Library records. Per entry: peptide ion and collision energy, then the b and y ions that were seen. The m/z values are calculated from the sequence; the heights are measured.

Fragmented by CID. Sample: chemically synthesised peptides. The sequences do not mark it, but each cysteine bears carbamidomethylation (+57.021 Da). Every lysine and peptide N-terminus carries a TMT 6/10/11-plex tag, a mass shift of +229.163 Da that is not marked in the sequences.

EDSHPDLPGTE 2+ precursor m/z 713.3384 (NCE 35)
- 249.108 = 7 = y2
- 306.130 = 1 = y3
- 359.213 = 2 = b1
- 398.195 = 1 = b5(2+)
- 403.182 = 87 = y4
- 433.206 = 2 = y8(2+)
- 455.709 = 10 = b6(2+)
- 474.240 = 22 = b2
- 476.722 = 3 = y9(2+)
- 512.251 = 26 = b7(2+)
- 516.266 = 21 = y5
- 534.236 = 2 = y10(2+)
- 560.777 = 10 = b8(2+)
- 561.272 = 15 = b3
- 589.288 = 19 = b9(2+)
- 631.293 = 25 = y6
- 639.812 = 30 = b10(2+)
- 698.331 = 100 = b4

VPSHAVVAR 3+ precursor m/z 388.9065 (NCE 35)
- 175.119 = 6 = y1
- 246.156 = 3 = y2
- 325.695 = 100 = b4(2+)
- 326.698 = 19 = y6(2+)
- 329.239 = 6 = b1
- 345.224 = 28 = y3
- 361.213 = 58 = b5(2+)
- 370.214 = 3 = y7(2+)
- 410.748 = 13 = b6(2+)
- 418.741 = 4 = y8(2+)
- 426.291 = 4 = b2
- 444.293 = 64 = y4
- 460.282 = 8 = b7(2+)
- 495.800 = 11 = b8(2+)
- 513.323 = 33 = b3
- 515.330 = 73 = y5
- 650.382 = 2 = b4

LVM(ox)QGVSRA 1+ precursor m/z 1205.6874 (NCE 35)
- 343.254 = 1 = b1
- 442.323 = 4 = b2
- 489.278 = 7 = y5
- 589.358 = 4 = b3
- 617.337 = 17 = y6
- 717.417 = 5 = b4
- 764.372 = 3 = y7
- 774.438 = 5 = b5
- 863.440 = 3 = y8
- 873.507 = 16 = b6
- 960.539 = 7 = b7
- 1116.640 = 100 = b8

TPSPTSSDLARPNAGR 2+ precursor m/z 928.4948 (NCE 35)
- 303.178 = 3 = y3
- 331.218 = 14 = b1
- 417.220 = 3 = y4
- 514.273 = 24 = y5
- 515.303 = 10 = b3
- 572.297 = 3 = y11(2+)
- 670.374 = 3 = y6
- 671.862 = 14 = b11(2+)
- 713.403 = 3 = b5
- 720.388 = 3 = b12(2+)
- 741.411 = 7 = y7
- 763.390 = 48 = y15(2+)
- 777.410 = 7 = b13(2+)
- 800.435 = 10 = b6
- 812.928 = 7 = b14(2+)
- 841.439 = 41 = b15(2+)
- 854.495 = 97 = y8
- 887.467 = 41 = b7
- 969.522 = 7 = y9
- 1002.494 = 100 = b8
- 1056.554 = 3 = y10
- 1143.587 = 3 = y11
- 1186.615 = 10 = b10
- 1341.687 = 7 = y13
- 1342.716 = 28 = b11
- 1525.772 = 17 = y15
- 1681.871 = 14 = b15

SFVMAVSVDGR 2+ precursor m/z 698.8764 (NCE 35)
- 232.140 = 56 = y2
- 317.202 = 11 = b1
- 347.167 = 5 = y3
- 446.236 = 5 = y4
- 464.271 = 20 = b2
- 467.245 = 2 = y9(2+)
- 533.268 = 10 = y5
- 563.339 = 44 = b3
- 632.336 = 9 = y6
- 703.373 = 2 = y7
- 765.417 = 36 = b5
- 834.414 = 29 = y8
- 864.485 = 40 = b6
- 933.482 = 26 = y9
- 951.517 = 14 = b7
- 1050.586 = 3 = b8
- 1080.551 = 16 = y10
- 1165.612 = 100 = b9
- 1222.634 = 5 = b10

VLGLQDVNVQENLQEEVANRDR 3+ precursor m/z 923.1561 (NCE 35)
- 290.146 = 2 = y2
- 329.239 = 20 = b1
- 365.701 = 10 = y6(2+)
- 430.223 = 12 = y7(2+)
- 442.323 = 16 = b2
- 494.744 = 2 = y8(2+)
- 499.344 = 19 = b3
- 558.773 = 1 = y9(2+)
- 560.290 = 2 = y4
- 612.428 = 20 = b4
- 615.315 = 9 = y10(2+)
- 631.327 = 2 = y5
- 672.337 = 34 = y11(2+)
- 730.395 = 5 = y6
- 736.858 = 5 = y12(2+)
- 740.487 = 18 = b5
- 800.887 = 4 = y13(2+)
- 850.422 = 10 = y14(2+)
- 855.514 = 100 = b6
- 859.438 = 5 = y7
- 907.443 = 10 = y15(2+)
- 954.582 = 22 = b7
- 956.977 = 100 = y16(2+)
- 988.481 = 2 = y8
- 1014.491 = 15 = y17(2+)
- 1068.625 = 22 = b8
- 1078.520 = 15 = y18(2+)
- 1116.539 = 2 = y9
- 1135.062 = 14 = y19(2+)
- 1163.573 = 38 = y20(2+)
- 1167.693 = 24 = b9
- 1220.115 = 56 = y21(2+)
- 1239.661 = 10 = b20(2+)
- 1295.752 = 9 = b10
- 1297.175 = 85 = b21(2+)
- 1343.666 = 2 = y11
- 1424.795 = 14 = b11
- 1538.838 = 4 = b12
- 1651.922 = 4 = b13
- 1779.980 = 2 = b14
- 1909.023 = 4 = b15

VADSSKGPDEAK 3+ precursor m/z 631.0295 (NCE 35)
- 188.642 = 1 = y1(2+)
- 329.239 = 9 = b1
- 376.276 = 13 = y1
- 394.721 = 1 = y5(2+)
- 400.276 = 7 = b2
- 447.313 = 16 = y2
- 515.303 = 66 = b3
- 523.816 = 18 = b6(2+)
- 552.327 = 13 = b7(2+)
- 576.355 = 53 = y3
- 600.853 = 6 = b8(2+)
- 602.335 = 14 = b4
- 645.377 = 5 = y8(2+)
- 658.367 = 100 = b9(2+)
- 689.367 = 86 = b5
- 691.382 = 3 = y4
- 722.888 = 18 = b10(2+)
- 746.406 = 10 = y10(2+)
- 758.406 = 9 = b11(2+)
- 781.925 = 38 = y11(2+)
- 788.435 = 12 = y5
- 845.457 = 13 = y6
- 1046.625 = 1 = b6
- 1103.646 = 2 = b7
- 1315.726 = 1 = b9

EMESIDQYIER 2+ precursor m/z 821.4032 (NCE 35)
- 359.213 = 12 = b1
- 417.246 = 2 = y3
- 490.253 = 8 = b2
- 576.780 = 4 = y9(2+)
- 580.309 = 3 = y4
- 619.296 = 23 = b3
- 706.328 = 12 = b4
- 708.367 = 88 = y5
- 934.439 = 100 = b6
- 936.479 = 4 = y7
- 1023.511 = 19 = y8
- 1062.497 = 13 = b7
- 1152.553 = 9 = y9
- 1225.561 = 10 = b8
- 1283.594 = 15 = y10
- 1338.645 = 7 = b9
- 1467.688 = 16 = b10

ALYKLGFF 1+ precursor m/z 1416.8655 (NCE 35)
- 414.291 = 2 = b2
- 577.355 = 9 = b3
- 840.518 = 17 = y5
- 934.613 = 100 = b4
- 1003.581 = 22 = y6
- 1047.697 = 95 = b5
- 1104.718 = 55 = b6
- 1116.666 = 21 = y7
- 1251.786 = 78 = b7

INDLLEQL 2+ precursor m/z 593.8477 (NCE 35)
- 260.160 = 20 = y2
- 343.254 = 4 = b1
- 389.203 = 13 = y3
- 457.297 = 2 = b2
- 502.287 = 6 = y4
- 572.324 = 10 = b3
- 615.371 = 1 = y5
- 685.408 = 37 = b4
- 798.492 = 100 = b5
- 844.441 = 1 = y7
- 927.535 = 63 = b6
- 1055.593 = 5 = b7

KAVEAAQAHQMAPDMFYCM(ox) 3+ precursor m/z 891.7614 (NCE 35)
- 326.084 = 7 = y2
- 443.792 = 2 = b4(2+)
- 489.147 = 9 = y3
- 578.858 = 4 = b7(2+)
- 587.428 = 4 = b1
- 614.377 = 5 = b8(2+)
- 636.216 = 9 = y4
- 682.906 = 5 = b9(2+)
- 723.769 = 2 = y11(2+)
- 746.935 = 18 = b10(2+)
- 757.534 = 5 = b3
- 759.288 = 5 = y12(2+)
- 767.256 = 5 = y5
- 812.456 = 30 = b11(2+)
- 823.317 = 4 = y13(2+)
- 847.974 = 100 = b12(2+)
- 858.836 = 29 = y14(2+)
- 882.283 = 11 = y6
- 954.014 = 14 = b14(2+)
- 979.336 = 23 = y7
- 1019.534 = 30 = b15(2+)
- 1028.651 = 2 = b6
- 1050.373 = 9 = y8
- 1093.069 = 68 = b16(2+)
- 1156.709 = 2 = b7
- 1174.600 = 80 = b17(2+)
- 1181.413 = 4 = y9
- 1227.746 = 4 = b8
- 1254.616 = 11 = b18(2+)